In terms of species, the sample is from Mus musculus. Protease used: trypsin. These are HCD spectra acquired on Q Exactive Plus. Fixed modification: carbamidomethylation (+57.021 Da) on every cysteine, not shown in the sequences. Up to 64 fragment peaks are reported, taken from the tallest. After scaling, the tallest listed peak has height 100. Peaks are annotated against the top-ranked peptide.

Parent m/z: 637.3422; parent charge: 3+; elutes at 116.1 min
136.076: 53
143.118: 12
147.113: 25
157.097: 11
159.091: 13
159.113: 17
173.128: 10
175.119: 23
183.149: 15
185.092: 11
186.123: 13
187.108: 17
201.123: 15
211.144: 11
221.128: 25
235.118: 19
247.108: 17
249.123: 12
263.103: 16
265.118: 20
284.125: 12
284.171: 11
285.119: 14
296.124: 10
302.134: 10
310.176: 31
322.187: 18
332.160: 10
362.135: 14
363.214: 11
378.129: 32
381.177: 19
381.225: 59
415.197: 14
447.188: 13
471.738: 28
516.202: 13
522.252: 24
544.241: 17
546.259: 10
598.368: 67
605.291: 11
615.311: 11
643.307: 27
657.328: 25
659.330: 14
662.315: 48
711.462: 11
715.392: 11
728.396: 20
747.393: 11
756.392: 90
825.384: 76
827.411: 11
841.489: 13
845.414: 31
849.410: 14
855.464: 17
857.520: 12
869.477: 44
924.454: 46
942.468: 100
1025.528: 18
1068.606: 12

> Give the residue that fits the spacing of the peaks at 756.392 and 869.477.
Gap: 113.085 | Match: leucine or isoleucine (L/I) | Residue mass: 113.084

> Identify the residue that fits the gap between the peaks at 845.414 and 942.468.
For a gap of 97.054, the match is proline (P), with residue mass 97.053.

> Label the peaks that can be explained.
942.47 is y8; 756.39 is b7; 381.23 is y3; 136.08 is imm Y; 924.45 is y8-18; 869.48 is b8; 845.41 is y7; 471.74 is y8^2+; 643.31 is internal PPGEYV; 657.33 is b6; 147.11 is y1; 728.40 is a7; 381.18 is internal PPGE; 544.24 is internal PPGEY; 183.15 is a2; 447.19 is internal PGEY; 284.13 is internal PGE; 211.14 is b2; 284.17 is y2; 827.41 is y7-18; 363.21 is y3-18; 546.26 is internal PGEYV

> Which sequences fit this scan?
LPPGEYVLVPSTFEPHK
Probability correct: 99%

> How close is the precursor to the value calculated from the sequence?
Calc. m/z 637.3401, error +3.3 ppm.

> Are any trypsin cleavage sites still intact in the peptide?
Missed sites: 0.

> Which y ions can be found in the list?
y1, y2, y3, y7 and y8.

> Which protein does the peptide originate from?
Calpain-2 catalytic subunit (Capn2, O08529), residues 477 to 493; the same sequence is also encoded elsewhere (other genes: 1).